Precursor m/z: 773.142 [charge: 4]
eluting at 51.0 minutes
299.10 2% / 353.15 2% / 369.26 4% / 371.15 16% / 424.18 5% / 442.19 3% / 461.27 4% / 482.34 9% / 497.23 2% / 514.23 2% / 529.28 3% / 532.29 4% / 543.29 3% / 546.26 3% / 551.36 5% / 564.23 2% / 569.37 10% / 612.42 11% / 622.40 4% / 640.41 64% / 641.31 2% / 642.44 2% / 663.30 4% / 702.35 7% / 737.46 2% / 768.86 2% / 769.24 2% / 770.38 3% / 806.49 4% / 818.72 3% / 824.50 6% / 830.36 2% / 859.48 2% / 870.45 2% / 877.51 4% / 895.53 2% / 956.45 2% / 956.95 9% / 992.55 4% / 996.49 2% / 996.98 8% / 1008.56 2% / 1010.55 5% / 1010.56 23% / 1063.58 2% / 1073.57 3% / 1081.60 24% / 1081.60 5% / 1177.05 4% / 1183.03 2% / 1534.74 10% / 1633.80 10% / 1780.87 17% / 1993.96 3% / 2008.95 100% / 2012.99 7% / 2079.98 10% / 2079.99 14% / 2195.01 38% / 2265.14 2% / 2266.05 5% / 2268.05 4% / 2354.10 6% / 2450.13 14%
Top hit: RVIISAPSADAPMFVMGVNHEKYDNSLK [firm]
Modifications: none
Elemental formula: C136H217N37O41S2
Calculated mass: 3088.5474 Da
Bond coverage: 16 of 27
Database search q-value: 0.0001
Protein: Glyceraldehyde-3-phosphate dehydrogenase (GAPDH, P04406)
Location: 118-145
Protein's organism: Homo sapiens
Neutral mass: 3088.539 Da
Identified fragments:
369.26  b3+
371.15  internal PSAD
442.19  internal PSADA
461.27  y4+
482.34  b4+
532.29  b11-H2O++
551.36  b5-H2O+
569.37  b5+
612.42  a6+
622.40  b6-H2O+
640.41  b6+
702.35  y12++
737.46  b7+
806.49  b8-H2O+
824.50  b8+
877.51  b9-H2O+
895.53  b9+
956.45  y16++
992.55  b10-H2O+
996.49  y8+
1010.56  b10+
1063.58  b11-H2O+
1081.60  b11+
1177.05  y21++
1534.74  y13+
1633.80  y14+
1780.87  y15+
2008.95  y17+
2079.99  y18+
2195.01  y19+
2266.05  y20+
2450.13  y22+

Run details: The specimen is from Homo sapiens. Conditions of this sample: strain: FreeStyle 293-F; material: cells; treatment: vehicle (DMSO); time: 10 min. Peptides were produced with trypsin as the protease.